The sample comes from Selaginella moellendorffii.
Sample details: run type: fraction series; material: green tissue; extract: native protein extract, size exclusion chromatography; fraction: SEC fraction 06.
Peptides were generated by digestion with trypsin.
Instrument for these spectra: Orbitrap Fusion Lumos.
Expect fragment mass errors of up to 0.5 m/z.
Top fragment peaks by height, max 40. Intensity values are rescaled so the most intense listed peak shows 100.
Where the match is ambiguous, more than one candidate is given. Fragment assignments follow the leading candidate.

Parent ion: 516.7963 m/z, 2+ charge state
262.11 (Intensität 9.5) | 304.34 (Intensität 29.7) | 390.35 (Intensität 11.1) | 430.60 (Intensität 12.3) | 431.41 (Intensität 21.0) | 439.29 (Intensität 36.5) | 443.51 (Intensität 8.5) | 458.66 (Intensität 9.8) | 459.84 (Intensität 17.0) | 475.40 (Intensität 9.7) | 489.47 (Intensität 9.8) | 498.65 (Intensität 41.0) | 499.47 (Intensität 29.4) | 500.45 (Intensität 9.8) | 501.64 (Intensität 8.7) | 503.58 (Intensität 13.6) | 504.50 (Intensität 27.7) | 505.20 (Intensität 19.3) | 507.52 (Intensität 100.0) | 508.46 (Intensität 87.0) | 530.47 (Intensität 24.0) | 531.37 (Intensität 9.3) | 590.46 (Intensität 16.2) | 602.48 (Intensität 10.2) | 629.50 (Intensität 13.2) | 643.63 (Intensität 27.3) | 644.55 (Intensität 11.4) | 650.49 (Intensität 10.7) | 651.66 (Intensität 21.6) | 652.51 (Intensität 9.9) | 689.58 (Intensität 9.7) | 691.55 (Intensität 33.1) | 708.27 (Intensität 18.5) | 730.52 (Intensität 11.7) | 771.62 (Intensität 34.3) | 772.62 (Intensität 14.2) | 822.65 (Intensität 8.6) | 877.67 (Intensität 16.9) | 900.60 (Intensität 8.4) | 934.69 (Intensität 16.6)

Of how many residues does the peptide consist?
Length: 9 residues.

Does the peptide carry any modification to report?
No.

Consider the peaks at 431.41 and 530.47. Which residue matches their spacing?
A difference of 99.06 is observed; it matches valine (V), residue mass 99.07.

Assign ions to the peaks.
431.41 (y4); 530.47 (y5 +V); 643.63 (y6 +L); 771.62 (y7 +Q); 443.51 (y8^2 +N); 262.11 (b2 +FN); 390.35 (b3 +Q); 602.48 (b5 +LV); 475.40 (a4); 507.52 (parent-18^2); 531.37 (y5 13C); 644.55 (y6 13C); 772.62 (y7 13C)

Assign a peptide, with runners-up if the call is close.
  FNQLVNIGK (prob. 0.99)

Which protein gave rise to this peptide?
RNA helicase (SELMODRAFT_108064, D8S3W0), residues 178 to 186; number of other genes with the same peptide: 1.

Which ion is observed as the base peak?
Assignment for m/z 507.52: parent-18^2, i.e. the whole peptide after loss of water.

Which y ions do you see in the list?
y4, y5, y6, y7 and y8.